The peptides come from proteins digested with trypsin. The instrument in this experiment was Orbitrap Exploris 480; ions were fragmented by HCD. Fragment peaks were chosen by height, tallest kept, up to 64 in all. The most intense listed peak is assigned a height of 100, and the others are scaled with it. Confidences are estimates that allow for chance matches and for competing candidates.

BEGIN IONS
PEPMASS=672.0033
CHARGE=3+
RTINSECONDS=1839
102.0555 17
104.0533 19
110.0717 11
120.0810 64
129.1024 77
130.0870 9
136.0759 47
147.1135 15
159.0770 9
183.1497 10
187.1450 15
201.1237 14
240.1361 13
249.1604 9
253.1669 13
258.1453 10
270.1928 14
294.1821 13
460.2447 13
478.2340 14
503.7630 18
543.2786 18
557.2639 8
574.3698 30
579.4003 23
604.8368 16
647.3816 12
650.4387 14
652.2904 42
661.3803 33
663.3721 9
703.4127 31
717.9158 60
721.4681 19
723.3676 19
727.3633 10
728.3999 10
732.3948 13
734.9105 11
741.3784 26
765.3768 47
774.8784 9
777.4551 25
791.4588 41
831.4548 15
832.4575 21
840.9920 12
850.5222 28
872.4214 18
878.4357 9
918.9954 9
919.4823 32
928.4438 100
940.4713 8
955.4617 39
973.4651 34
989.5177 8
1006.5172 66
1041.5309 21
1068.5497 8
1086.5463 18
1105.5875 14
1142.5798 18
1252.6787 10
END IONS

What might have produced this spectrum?
1. KEPSTPTMTIYLNDEFK, probability 99%

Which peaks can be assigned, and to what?
E immonium (102.0555), M immonium (104.0533), F immonium (120.0810), y1-H2O (129.1024), y1-NH3 (130.0870), Y immonium (136.0759), y1 (147.1135), b2-H2O (240.1361), b2 (258.1453), y2 (294.1821), b9-H2O(2+) (478.2340), b5 (543.2786), y5 (652.2904), b7-H2O (723.3676), y12-H2O(2+) (727.3633), b7 (741.3784), y6 (765.3768), b8 (872.4214), y7 (928.4438), b9-H2O (955.4617), b9 (973.4651), y8 (1041.5309), b10-H2O (1068.5497), b10 (1086.5463), y9 (1142.5798)
Probable co-eluting peptide: LRPLVAAEKDDLLFVSSEESAIRK, 4+, precursor 672.38. Ions: b2 (270.1928), y5 (574.3698), b5 (579.4003), b6 (650.4387), y6 (703.4127), y7 (832.4575), b8 (850.5222), y8 (919.4823), y9 (1006.5172), y10 (1105.5875)